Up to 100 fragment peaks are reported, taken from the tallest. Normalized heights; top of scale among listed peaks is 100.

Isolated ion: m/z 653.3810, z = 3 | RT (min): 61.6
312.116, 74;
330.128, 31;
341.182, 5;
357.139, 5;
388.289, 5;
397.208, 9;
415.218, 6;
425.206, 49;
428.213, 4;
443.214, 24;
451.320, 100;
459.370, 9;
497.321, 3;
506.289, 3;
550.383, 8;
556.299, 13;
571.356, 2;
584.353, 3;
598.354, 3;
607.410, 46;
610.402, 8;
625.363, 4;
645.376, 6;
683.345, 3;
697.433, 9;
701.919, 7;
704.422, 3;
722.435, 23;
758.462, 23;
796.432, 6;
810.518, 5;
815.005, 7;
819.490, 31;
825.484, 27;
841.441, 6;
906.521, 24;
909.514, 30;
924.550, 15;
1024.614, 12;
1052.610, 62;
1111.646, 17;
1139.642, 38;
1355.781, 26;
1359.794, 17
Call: (ac)-AESIIIRVQSPDGVK(tmtpro)
Certainty: 99%
Mods: acetylation on the N-terminus and a TMTpro tag on K15
Formula: C80[13C]7H149N21[15N]2O27
Monoisotopic mass: 1957.1169 Da
Error: +2.2 ppm
Share of listed intensity explained: 80%
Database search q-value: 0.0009
Protein: Nuclear protein localization protein 4 homolog (NPLOC4, Q8TAT6)
Protein positions: 2-16
Measured neutral mass: 1957.121 Da
Peak identities: 312.116 = b(3)-H2O; 330.128 = b(3); 357.139 = int SPDG; 415.218 = a(4); 425.206 = b(4)-H2O; 443.214 = b(4); 451.320 = y(1); 497.321 = int IRVQ; 550.383 = y(2); 556.299 = b(5); 607.410 = y(3); 645.376 = y(9)²⁺; 701.919 = y(10)²⁺; 704.422 = y(4)-H2O; 722.435 = y(4); 758.462 = y(11)²⁺; 815.005 = y(12)²⁺; 819.490 = y(5); 825.484 = b(7); 906.521 = y(6); 924.550 = b(8); 1024.614 = a(9); 1052.610 = b(9); 1111.646 = a(10); 1139.642 = b(10)

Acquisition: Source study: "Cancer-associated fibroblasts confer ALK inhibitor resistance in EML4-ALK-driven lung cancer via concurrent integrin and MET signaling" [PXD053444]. Organism of origin: Homo sapiens. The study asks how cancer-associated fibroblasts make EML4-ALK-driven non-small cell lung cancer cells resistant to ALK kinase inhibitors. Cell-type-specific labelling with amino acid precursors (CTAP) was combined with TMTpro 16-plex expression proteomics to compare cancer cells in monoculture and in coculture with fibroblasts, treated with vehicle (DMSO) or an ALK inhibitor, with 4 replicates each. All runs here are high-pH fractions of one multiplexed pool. The sample: run type: fraction series; extract: whole proteome (no phospho-enrichment); tmt channels: vehicle (DMSO) or ALK inhibitor (AL1), monoculture or coculture with fibroblasts, 4 replicates each; fraction: 12. Proteolytic enzyme: trypsin. Spectra were acquired on Q Exactive.